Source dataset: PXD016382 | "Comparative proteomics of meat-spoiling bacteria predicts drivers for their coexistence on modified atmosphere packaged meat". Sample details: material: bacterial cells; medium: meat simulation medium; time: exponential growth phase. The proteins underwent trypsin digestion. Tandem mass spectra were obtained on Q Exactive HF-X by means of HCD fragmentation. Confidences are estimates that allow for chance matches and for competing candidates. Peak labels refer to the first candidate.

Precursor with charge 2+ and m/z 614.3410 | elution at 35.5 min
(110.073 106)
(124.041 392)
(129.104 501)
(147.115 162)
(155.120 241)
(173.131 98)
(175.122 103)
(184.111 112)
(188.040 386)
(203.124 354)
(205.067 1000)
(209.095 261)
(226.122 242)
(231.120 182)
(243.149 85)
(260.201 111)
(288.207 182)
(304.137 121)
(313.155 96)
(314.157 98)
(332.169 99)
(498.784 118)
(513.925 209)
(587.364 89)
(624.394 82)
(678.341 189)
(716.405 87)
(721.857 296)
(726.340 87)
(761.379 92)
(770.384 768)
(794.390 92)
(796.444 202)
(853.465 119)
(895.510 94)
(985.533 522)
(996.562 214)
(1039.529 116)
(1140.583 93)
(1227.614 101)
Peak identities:
* 147.115 = y1
* 624.394 = y5
* 796.444 = y7
* 895.510 = y8
* 996.562 = y9
* 498.784 = y9++
* 231.120 = b2
* 332.169 = b3
* 129.104 = y1-H2O
* 314.157 = b3-H2O
* 203.124 = a2
* 110.073 = Imm-H
Top hit: VMTVGDHQLVK isolated at M+1 (confidence 80%)
Likely interfering peptide: GM(ox)VPSGASTGEHEAVELR, charge 3, m/z 614.97; its peaks: y1 175.122, b2 205.067, y2 288.207, b3 304.137, y5 587.364, y6 716.405, y7 853.465, y9 1039.529, y10 1140.583, y11 1227.614